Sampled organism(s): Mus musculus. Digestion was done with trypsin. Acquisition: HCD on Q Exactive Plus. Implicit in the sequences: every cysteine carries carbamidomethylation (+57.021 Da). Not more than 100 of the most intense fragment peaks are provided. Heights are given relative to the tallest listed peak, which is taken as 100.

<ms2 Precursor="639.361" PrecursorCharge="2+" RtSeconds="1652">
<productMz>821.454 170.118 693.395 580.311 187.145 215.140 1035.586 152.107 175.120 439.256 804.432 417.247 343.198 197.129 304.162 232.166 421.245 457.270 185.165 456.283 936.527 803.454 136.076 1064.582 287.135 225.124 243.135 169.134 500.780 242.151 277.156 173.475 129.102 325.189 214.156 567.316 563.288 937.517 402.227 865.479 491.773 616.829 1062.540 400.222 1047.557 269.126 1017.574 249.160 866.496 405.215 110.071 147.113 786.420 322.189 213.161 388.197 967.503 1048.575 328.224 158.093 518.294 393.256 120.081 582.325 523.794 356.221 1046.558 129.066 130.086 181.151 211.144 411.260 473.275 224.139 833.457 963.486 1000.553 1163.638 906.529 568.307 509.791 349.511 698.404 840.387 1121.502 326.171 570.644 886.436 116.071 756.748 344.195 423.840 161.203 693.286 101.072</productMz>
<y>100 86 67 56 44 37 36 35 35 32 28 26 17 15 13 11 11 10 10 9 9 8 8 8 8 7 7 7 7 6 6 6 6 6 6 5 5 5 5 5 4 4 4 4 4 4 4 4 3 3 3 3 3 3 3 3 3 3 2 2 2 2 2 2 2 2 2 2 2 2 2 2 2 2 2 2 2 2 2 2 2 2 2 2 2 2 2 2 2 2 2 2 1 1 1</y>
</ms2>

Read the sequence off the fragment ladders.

Precursor m/z = 639.361, charge = 2+, neutral mass = 1276.707 Da.

In the y series, reading runs from the C-terminus and begins at water plus a proton (19.018):
y1 175.120: +156.102 = R
y2 304.162: +129.042 = E
y3 417.247: +113.085 = L/I
y4 580.311: +163.064 = Y
y5 693.395: +113.084 = L/I
y6 821.454: +128.059 = Q
y? 1035.586: +214.132 = a gap, perhaps L/I + T
Remaining mass between the last y ion and MH+: 242.13 = a gap, perhaps E + L/I, or K + N

From the N-terminus, the b series, with one proton (1.007) as its origin:
b2 243.135: +242.128 = a gap, perhaps E + L/I, or K + N
b? 457.270: +214.135 = a gap, perhaps L/I + T
b? 698.404: +241.134 = a gap, perhaps L/I + Q

Sequence with mass gaps: <gap 242.128><gap 214.135>QLYLER. L stands for leucine or isoleucine, which have the same mass.

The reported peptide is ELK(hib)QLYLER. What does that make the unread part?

242.128 Da is EL, whose residues add up to 242.127.
214.135 Da is K(hib), whose residues add up to 214.132.
Calculated mass 1276.703 Da; observed 1276.707 Da.

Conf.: 0.90
Fragment ions: 175.120 = y1; 304.162 = y2; 417.247 = y3; 580.311 = y4; 693.395 = y5; 821.454 = y6; 1035.586 = y7; 518.294 = y7++; 243.135 = b2; 457.270 = b3; 698.404 = b5; 158.093 = y1-NH3; 287.135 = y2-NH3; 400.222 = y3-NH3; 563.288 = y4-NH3; 804.432 = y6-NH3; 402.227 = y6-H2O++; 1017.574 = y7-H2O; 225.124 = b2-H2O; 439.256 = b3-H2O; 567.316 = b4-H2O; 215.140 = a2; 214.156 = int QL-CO; 242.151 = int QL; 249.160 = int LY-CO; 277.156 = int LY; 328.224 = int LK(hib); 343.198 = int K(hib)Q; 405.215 = int QLY; 456.283 = int LK(hib)Q; 101.072 = immonium Q; 136.076 = immonium Y